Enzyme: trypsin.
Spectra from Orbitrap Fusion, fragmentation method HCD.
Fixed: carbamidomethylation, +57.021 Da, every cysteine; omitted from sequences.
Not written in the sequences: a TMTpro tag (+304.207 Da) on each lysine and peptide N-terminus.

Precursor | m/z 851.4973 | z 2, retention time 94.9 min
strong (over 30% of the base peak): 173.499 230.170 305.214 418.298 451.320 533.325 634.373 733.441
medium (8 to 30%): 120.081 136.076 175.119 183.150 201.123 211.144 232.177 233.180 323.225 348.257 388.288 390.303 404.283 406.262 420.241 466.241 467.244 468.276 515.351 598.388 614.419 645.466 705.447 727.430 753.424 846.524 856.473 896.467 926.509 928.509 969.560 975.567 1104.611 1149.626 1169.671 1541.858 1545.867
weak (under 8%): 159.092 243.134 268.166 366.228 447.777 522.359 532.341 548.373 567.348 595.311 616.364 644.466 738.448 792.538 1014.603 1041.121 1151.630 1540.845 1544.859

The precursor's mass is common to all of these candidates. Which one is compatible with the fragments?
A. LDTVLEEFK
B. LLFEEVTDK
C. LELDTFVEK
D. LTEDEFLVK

A, LDTVLEEFK.

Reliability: 0.99
Ions assigned: 451.320 is y1; 598.388 is y2; 727.430 is y3; 856.473 is y4; 969.560 is y5; 1169.671 is y7; 418.298 is b1; 533.325 is b2; 634.373 is b3; 733.441 is b4; 846.524 is b5; 975.567 is b6; 1104.611 is b7; 616.364 is b3-H2O; 390.303 is a1; 705.447 is a4; 201.123 is internal TV; 243.134 is internal LE; 120.081 is immonium F; 305.214 is cleaved tag